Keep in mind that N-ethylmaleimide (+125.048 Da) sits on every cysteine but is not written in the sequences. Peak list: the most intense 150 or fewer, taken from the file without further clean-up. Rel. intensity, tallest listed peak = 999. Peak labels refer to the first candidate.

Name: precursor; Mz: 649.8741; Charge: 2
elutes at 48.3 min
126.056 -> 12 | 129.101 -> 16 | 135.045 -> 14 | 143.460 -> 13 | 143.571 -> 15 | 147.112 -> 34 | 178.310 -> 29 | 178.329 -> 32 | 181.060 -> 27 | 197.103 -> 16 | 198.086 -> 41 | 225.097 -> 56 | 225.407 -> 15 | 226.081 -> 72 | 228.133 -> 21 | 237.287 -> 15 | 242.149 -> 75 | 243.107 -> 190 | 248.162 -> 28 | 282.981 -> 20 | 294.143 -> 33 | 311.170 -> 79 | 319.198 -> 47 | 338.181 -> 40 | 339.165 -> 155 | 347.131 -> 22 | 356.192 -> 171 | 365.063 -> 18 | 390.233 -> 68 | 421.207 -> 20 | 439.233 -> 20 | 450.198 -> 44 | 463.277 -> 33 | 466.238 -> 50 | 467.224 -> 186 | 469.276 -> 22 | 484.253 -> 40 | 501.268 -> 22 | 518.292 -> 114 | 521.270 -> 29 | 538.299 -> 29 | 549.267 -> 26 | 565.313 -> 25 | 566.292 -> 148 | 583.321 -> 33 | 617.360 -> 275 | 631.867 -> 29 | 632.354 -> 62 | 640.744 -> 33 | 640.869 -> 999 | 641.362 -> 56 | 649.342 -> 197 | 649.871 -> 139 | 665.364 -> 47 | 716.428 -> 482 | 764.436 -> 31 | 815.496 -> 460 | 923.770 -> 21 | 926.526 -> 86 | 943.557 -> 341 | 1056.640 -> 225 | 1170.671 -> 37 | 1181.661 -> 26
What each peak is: 129.10 is y1-H2O, 147.11 is y1, 225.10 is b2-H2O, 226.08 is b2-NH3, 228.13 is internal NL, 242.15 is internal LQ, 243.11 is b2, 248.16 is y2, 319.20 is y3, 338.18 is b3-H2O, 339.17 is b3-NH3, 356.19 is b3, 390.23 is y4, 463.28 is y9-H2O²⁺, 466.24 is b4-H2O, 467.22 is b4-NH3, 484.25 is b4, 501.27 is y5-NH3, 518.29 is y5, 565.31 is b5-H2O, 566.29 is b5-NH3, 583.32 is b5, 617.36 is y6, 640.87 is precursor-H2O²⁺, 641.36 is precursor-NH3²⁺, 649.87 is precursor²⁺, 665.36 is b6-NH3, 716.43 is y7, 764.44 is b7-NH3, 815.50 is y8, 926.53 is y9-NH3, 943.56 is y9, 1056.64 is y10, 1170.67 is y11
Best candidate: QNLQVVVQAATK
Estimated confidence: firm, 99%
Also possible: none
Theoretical neutral mass: 1297.7354 Da | Precursor error: -1.3 ppm | Explained intensity: 83% | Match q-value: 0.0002 | Measured neutral mass: 1297.734 Da

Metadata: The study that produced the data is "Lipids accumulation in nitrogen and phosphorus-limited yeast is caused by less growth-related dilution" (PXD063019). The study's record names Yarrowia lipolytica and Rhodotorula toruloides. Recorded for this sample: strain: IFO0880; material: cells; method: label-free data-dependent acquisition, Orbitrap Fusion Lumos. Digestion: trypsin. Precursors were fragmented using HCD.